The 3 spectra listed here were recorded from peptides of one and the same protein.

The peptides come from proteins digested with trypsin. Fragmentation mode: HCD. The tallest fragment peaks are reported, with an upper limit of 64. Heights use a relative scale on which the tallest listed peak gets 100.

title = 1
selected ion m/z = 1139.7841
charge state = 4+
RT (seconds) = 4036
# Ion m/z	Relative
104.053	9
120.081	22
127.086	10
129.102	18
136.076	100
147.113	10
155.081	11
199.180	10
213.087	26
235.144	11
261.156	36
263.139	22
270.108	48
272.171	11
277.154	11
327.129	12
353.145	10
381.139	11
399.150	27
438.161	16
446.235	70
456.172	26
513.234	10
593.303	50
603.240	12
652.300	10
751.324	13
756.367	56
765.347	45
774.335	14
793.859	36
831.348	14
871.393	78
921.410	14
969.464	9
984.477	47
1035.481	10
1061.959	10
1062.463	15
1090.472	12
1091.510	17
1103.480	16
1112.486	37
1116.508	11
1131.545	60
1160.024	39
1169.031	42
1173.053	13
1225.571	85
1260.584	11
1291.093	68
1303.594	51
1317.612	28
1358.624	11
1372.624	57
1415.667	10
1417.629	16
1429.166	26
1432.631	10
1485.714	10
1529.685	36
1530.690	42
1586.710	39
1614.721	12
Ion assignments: [(147.11, "y1 +K"), (261.16, "y2 +N"), (446.24, "y4 +GQ"), (593.30, "y5 +F"), (756.37, "y6 +Y"), (871.39, "y7 +D"), (984.48, "y8 +L"), (1131.55, "y9 +F"), (1260.58, "y10 +E"), (1317.61, "y11 +G"), (1432.63, "y12 +D"), (1529.69, "y13 +P"), (765.35, "y13^2"), (1586.71, "y14 +G"), (793.86, "y14^2"), (263.14, "b2 +VY"), (513.23, "b4 +YS"), (1061.96, "b18^2"), (1112.49, "b19^2 +T"), (1169.03, "b20^2 +I"), (1225.57, "b21^2 +I"), (1291.09, "b22^2 +M"), (1372.62, "b23^2 +Y"), (1429.17, "b24^2 +L"), (1485.71, "b25^2 +I"), (129.10, "y1-18"), (1103.48, "b19-18^2"), (1160.02, "b20-18^2"), (235.14, "a2"), (127.09, "int. PG-28"), (155.08, "int. PG"), (213.09, "int. PD"), (270.11, "int. GPD"), (277.15, "int. YI"), (327.13, "int. GPDG"), (399.15, "int. PDGE"), (104.05, "immonium M"), (120.08, "immonium F"), (136.08, "immonium Y"), (1062.46, "b18^2+i"), (1530.69, "y13+i")]
Sequence: VYYSPGPKDEDEDYIVDHTIIMYLIGPDGEFLDYFGQNK, probability 99%

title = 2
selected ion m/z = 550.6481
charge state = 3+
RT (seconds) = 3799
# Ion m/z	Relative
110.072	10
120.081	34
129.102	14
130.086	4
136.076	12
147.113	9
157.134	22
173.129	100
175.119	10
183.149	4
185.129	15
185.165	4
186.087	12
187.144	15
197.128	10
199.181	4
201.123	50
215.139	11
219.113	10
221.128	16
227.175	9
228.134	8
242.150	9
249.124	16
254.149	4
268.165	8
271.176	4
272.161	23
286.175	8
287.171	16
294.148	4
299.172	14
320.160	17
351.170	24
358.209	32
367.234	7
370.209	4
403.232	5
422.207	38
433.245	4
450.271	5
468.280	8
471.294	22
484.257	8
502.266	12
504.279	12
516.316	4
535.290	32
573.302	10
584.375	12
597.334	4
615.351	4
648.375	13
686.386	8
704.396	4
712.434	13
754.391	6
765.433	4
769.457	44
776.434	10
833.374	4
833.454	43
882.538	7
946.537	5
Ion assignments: [(147.11, "y1 +K"), (294.15, "y2 +M[+15.9949]"), (351.17, "y3 +G"), (422.21, "y4 +A"), (535.29, "y5 +L"), (648.38, "y6 +L"), (776.43, "y8 +GA"), (833.45, "y9 +G"), (946.54, "y10 +I"), (201.12, "b2 +SL"), (272.16, "b3 +A"), (704.40, "b7"), (129.10, "y1-18"), (130.09, "y1-17"), (287.17, "y3-64"), (358.21, "y4-64"), (471.29, "y5-64"), (584.38, "y6-64"), (712.43, "y8-64"), (769.46, "y9-64"), (882.54, "y10-64"), (254.15, "b3-18"), (367.23, "b4-18"), (468.28, "b5-18"), (615.35, "b6-18"), (686.39, "b7-18"), (173.13, "a2"), (157.13, "int. LA-28"), (185.13, "int. LA"), (186.09, "int. GGA"), (187.14, "int. IT-28"), (197.13, "int. IT-18"), (199.18, "int. LL-28"), (215.14, "int. IT"), (219.11, "int. FA"), (221.13, "int. TF-28"), (227.18, "int. LL"), (228.13, "int. IGG"), (242.15, "int. AIG"), (249.12, "int. TF"), (268.17, "int. AIT-18"), (286.18, "int. AIT"), (299.17, "int. AIGG"), (320.16, "int. TFA"), (433.25, "int. AITF"), (120.08, "immonium F")]
Sequence: SLAITFAIGGALLAGM[+15.9949]K, probability 99%

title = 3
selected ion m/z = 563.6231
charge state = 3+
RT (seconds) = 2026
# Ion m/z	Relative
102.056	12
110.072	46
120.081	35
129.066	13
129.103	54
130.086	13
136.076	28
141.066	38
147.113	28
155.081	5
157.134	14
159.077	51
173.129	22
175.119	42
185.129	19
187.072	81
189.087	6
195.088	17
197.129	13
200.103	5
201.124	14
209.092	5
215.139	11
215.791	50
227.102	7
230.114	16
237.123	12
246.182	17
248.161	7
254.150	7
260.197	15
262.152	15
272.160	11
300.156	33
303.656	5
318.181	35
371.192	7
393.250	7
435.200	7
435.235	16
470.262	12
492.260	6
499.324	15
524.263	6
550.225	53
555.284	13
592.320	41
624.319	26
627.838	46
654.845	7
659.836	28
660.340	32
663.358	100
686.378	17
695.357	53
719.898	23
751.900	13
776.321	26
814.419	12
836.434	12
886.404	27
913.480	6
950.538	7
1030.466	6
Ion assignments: [(175.12, "y1 +R"), (435.24, "y3 +PY"), (524.26, "y8^2"), (624.32, "y10^2 +SI"), (659.84, "y11^2 +A"), (695.36, "y12^2 +A"), (751.90, "y13^2 +I"), (187.07, "b2 +GE"), (300.16, "b3 +I"), (371.19, "b4 +A"), (492.26, "y8-64^2"), (592.32, "y10-64^2"), (627.84, "y11-64^2"), (663.36, "y12-64^2"), (719.90, "y13-64^2"), (159.08, "a2"), (272.16, "a3"), (230.11, "int. AAS"), (102.06, "immonium E"), (110.07, "immonium H"), (136.08, "immonium Y"), (660.34, "y11^2+i")]
Sequence: GEIAASIATHM[+15.9949]RPYR, probability 99%

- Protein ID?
  Protein SCO1 homolog, mitochondrial (SCO1, O75880, Homo sapiens).

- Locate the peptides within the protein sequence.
  SLAITFAIGGALLAGMK (97-113), VYYSPGPKDEDEDYIVDHTIIMYLIGPDGEFLDYFGQNK (243-281), GEIAASIATHMRPYR (284-298).

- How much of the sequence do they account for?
  The sequence coverage is 71 of 301 residues, equal to 24%.